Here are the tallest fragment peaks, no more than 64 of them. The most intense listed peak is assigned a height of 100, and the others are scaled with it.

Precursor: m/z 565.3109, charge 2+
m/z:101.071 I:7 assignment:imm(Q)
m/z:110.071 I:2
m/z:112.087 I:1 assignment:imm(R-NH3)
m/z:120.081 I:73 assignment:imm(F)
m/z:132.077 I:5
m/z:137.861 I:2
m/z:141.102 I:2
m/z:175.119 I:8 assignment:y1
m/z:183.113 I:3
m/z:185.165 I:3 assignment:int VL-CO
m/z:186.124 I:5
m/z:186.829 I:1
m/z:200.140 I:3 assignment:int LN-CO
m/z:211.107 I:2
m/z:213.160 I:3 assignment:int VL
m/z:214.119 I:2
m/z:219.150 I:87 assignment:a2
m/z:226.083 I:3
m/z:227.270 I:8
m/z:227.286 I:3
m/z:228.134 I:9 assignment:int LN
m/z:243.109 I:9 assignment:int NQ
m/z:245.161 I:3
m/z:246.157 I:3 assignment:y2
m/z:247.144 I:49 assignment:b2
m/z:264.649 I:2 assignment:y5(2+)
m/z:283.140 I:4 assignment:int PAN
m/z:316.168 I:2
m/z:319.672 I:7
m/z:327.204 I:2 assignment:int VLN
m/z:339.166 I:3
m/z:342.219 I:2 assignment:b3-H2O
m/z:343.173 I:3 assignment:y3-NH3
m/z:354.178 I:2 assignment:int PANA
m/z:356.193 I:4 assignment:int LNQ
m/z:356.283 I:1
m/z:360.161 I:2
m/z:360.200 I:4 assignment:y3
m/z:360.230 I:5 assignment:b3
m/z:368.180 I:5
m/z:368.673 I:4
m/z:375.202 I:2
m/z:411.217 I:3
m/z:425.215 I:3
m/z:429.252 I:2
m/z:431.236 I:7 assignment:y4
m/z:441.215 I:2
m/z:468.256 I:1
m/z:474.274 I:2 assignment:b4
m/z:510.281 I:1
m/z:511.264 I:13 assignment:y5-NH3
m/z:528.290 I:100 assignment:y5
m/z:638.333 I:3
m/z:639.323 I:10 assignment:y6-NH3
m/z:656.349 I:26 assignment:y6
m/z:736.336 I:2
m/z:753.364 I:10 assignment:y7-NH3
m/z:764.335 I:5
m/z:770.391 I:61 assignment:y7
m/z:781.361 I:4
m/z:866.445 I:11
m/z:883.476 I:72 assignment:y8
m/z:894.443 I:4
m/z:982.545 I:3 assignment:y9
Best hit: FVLNQPANAR
P(correct): 99%
Competing matches: none
Modified residues: none
Cleavages seen: 9 of 9
Residues whose order the peaks leave open: none

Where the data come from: Protease for the digest: trypsin. Precursor fragmentation: HCD.